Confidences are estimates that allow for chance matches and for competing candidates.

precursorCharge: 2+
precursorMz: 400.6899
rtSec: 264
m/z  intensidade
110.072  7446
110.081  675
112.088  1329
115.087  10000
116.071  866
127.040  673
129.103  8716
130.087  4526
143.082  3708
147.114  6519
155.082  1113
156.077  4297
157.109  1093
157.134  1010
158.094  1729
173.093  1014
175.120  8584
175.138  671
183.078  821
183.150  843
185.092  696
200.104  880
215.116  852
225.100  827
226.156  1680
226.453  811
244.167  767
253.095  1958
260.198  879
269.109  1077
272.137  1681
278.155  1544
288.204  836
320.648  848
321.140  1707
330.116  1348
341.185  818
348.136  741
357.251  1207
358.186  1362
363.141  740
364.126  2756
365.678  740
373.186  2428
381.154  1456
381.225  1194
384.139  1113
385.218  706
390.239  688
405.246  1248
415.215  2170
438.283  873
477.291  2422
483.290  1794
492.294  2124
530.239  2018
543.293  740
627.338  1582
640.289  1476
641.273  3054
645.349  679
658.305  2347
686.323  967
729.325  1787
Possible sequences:
- AAQDHMK | confident
Calculated monoisotopic mass: 799.3647 Da
Share of listed intensity explained: 46%
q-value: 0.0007
Observed mass: 799.365 Da
Order not fixed by the main ion series: none
Assigned peaks:
110.072,imm(H)
115.087,a(2)
129.103,y(1)-H2O
130.087,y(1)-NH3
143.082,b(2)
147.114,y(1)
278.155,y(2)
320.648,y(5)-H2O(2+)
321.140,y(5)-NH3(2+)
381.154,internal-QDH
415.215,y(3)
530.239,y(4)
640.289,y(5)-H2O
641.273,y(5)-NH3
658.305,y(5)

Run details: The peptides come from proteins digested with trypsin. Fragmentation by HCD.